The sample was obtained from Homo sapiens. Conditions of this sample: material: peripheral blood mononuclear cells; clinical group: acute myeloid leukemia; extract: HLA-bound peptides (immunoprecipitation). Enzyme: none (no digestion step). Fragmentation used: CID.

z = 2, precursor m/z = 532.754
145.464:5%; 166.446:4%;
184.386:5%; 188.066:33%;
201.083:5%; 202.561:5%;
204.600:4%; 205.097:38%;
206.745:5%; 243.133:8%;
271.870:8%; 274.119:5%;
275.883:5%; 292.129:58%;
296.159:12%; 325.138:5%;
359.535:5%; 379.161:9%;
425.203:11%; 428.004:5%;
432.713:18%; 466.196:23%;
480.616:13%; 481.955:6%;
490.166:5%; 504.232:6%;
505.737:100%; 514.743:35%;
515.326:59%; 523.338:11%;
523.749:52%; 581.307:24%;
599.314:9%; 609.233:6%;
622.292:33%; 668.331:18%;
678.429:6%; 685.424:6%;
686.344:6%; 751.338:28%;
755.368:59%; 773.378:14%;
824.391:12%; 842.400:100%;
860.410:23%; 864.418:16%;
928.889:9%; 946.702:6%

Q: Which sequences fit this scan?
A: EALERSSSW
Reliability: confident, 99%

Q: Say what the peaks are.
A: 201.083 = b(2), 205.097 = y(1), 243.133 = LE internal, 274.119 = y(2)-18, 292.129 = y(2), 296.159 = b(3)-18, 379.161 = y(3), 425.203 = b(4)-18, 432.713 = y(7)^2, 466.196 = y(4), 523.749 = precursor-18^2, 581.307 = b(5)-18, 599.314 = b(5), 622.292 = y(5), 668.331 = b(6)-18, 686.344 = b(6), 751.338 = y(6), 755.368 = b(7)-18, 773.378 = b(7), 842.400 = b(8)-18, 860.410 = b(8), 864.418 = y(7)

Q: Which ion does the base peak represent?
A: The identity of the m/z 842.400 peak is b(8)-18: the first 8 residues (EALERSSS), charge 1+ after loss of water.

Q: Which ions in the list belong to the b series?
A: b2, b5, b6, b7 and b8.

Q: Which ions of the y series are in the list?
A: y1, y2, y3, y4, y5, y6 and y7.